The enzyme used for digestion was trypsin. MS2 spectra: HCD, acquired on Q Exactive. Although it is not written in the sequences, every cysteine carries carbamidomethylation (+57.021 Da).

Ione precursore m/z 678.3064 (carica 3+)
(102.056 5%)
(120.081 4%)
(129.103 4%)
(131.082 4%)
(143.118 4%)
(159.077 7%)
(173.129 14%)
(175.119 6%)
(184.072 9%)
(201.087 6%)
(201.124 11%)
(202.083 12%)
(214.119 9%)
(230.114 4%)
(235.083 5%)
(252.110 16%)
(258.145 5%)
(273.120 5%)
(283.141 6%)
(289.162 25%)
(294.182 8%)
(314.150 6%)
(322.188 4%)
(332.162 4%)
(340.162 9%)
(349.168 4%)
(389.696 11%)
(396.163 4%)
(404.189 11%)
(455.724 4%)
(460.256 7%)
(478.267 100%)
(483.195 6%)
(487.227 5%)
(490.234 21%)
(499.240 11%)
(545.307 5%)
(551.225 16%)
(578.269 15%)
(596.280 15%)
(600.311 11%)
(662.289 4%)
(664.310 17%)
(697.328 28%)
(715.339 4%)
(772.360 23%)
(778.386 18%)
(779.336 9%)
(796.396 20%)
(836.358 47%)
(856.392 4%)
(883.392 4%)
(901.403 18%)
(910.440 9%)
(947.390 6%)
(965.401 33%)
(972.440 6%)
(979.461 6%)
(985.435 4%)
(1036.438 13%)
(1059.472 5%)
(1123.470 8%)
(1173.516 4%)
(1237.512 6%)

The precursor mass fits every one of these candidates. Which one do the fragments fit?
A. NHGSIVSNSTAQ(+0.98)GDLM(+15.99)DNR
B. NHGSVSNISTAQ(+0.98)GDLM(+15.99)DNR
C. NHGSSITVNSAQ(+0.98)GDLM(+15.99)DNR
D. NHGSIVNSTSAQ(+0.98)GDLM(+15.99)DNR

C, which is NHGSSITVNSAQ(+0.98)GDLM(+15.99)DNR. A count of matched b and y ions gives 13 for A, 13 for B, 21 for C and 16 for D.

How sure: 0.99
Assigned peaks:
* 131.082 = int(SA-CO)
* 159.077 = int(SA)
* 173.129 = int(SI-CO)
* 175.119 = y1
* 184.072 = int(NS-H2O)
* 201.087 = int(AQ(+0.98))
* 201.124 = int(SI)
* 202.083 = int(NS)
* 214.119 = int(VN)
* 235.083 = b2-NH3
* 252.110 = b2
* 273.120 = int(NSA)
* 289.162 = y2
* 340.162 = b7-H2O^2
* 349.168 = b7^2
* 389.696 = b8-H2O^2
* 396.163 = b4
* 404.189 = y3
* 455.724 = b9^2
* 483.195 = b5
* 487.227 = y4-CH4SO
* 490.234 = b10-H2O^2
* 499.240 = b10^2
* 551.225 = y4
* 578.269 = b6-H2O
* 596.280 = b6
* 600.311 = y5-CH4SO
* 664.310 = y5
* 697.328 = b7
* 715.339 = y6-CH4SO
* 772.360 = y7-CH4SO
* 778.386 = b8-H2O
* 779.336 = y6
* 796.396 = b8
* 836.358 = y7
* 901.403 = y8-CH4SO
* 910.440 = b9
* 947.390 = y8-H2O
* 965.401 = y8
* 972.440 = y9-CH4SO
* 979.461 = b10-H2O
* 1036.438 = y9
* 1059.472 = y10-CH4SO
* 1123.470 = y10
* 1173.516 = y11-CH4SO
* 1237.512 = y11